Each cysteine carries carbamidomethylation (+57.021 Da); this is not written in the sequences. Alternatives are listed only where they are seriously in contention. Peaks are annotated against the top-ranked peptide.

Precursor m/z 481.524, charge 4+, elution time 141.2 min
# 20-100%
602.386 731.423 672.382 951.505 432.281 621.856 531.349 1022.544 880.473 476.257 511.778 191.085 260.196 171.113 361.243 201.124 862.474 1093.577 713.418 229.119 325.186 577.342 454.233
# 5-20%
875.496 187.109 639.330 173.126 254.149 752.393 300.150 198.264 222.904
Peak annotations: 260.196 -> y2; 361.243 -> y3; 432.281 -> y4; 531.349 -> y5; 602.386 -> y6; 731.423 -> y7; 639.330 -> b6; 880.473 -> b9; 951.505 -> b10; 476.257 -> b10(2+); 1022.544 -> b11; 511.778 -> b11(2+); 1093.577 -> b12; 713.418 -> y7-18; 191.085 -> a2; 171.113 -> internal IG; 201.124 -> internal VE-28; 229.119 -> internal VE
Assignment: SMIGHLLGAAAAVEAVATIK [near certain, 99%]
Modifications: none
Molecular formula: C85H147N23O25S
Monoisotopic mass: 1922.0659 Da
Intensity explained: 70%
Precursor neutral mass: 1922.067 Da

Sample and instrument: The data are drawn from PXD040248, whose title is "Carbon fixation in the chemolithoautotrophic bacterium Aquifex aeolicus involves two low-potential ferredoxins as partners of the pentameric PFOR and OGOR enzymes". The sample is from Aquifex aeolicus. Sample conditions: strain: VF5; material: cells; medium: SME mineral medium with H2/CO2 and thiosulfate; time: late exponential phase; extract: soluble fraction. Digestion: trypsin. The peptide ions were fragmented by HCD; the mass spectrometer was Q Exactive.